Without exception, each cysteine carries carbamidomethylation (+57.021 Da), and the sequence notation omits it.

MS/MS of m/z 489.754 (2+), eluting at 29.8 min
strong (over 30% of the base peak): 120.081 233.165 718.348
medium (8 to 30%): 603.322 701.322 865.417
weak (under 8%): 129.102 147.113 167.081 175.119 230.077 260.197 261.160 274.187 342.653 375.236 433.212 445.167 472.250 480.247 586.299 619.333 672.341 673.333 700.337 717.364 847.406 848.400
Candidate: LFN(deam)NNTVR
Estimated probability: 99%
Mods: deamidation on N3; Elemental formula: C42H67N13O14; Cleavages seen: 6 of 7; Protein match: Dual specificity protein phosphatase 21 (DUSP21, Q9H596); Location: 160-167; Order not shown by the fragments: none
Peak labels:
175.119 → y1
274.187 → y2
375.236 → y3
603.322 → y5
718.348 → y6
865.417 → y7
433.212 → y7++
261.160 → b2
472.250 → y4-NH3
586.299 → y5-NH3
700.337 → y6-H2O
701.322 → y6-NH3
847.406 → y7-H2O
233.165 → a2
230.077 → int N(deam)N
445.167 → int N(deam)NNT
120.081 → imm. F

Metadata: Sample source (organism): Homo sapiens. Proteolytic enzyme: trypsin. Dissociation method: HCD.